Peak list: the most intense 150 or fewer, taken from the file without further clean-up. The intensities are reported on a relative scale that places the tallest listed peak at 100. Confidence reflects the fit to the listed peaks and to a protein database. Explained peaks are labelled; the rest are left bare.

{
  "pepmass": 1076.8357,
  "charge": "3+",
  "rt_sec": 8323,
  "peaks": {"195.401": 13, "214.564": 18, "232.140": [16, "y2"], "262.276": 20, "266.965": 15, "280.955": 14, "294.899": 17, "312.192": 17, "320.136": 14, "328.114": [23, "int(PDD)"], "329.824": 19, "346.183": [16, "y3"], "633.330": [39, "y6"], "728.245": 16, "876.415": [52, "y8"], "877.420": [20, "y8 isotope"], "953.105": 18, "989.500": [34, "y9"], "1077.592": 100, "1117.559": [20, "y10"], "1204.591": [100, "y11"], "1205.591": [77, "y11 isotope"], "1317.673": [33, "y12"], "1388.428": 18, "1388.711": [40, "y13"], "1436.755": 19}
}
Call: SKGFGFVEM(+15.99)PDDAEANEAISQLNESSLNGR - probable
Molecular formula: C135H210N38O52S | Theoretical neutral mass: 3227.4677 Da | Intensity explained: 60% | Cleavages seen: 9 of 29 | Taxon: Chlorobaculum tepidum | Stretches of unproven order: S1-E17, N23-E24, S25-L27, G29-R30

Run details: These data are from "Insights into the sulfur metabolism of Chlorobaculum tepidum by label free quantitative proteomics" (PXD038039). organism=Chlorobaculum tepidum TLS. Conditions of this sample: material: whole cell lysate; time: 20 hours post incubation. Proteins were proteolysed with trypsin. Fragmentation: HCD.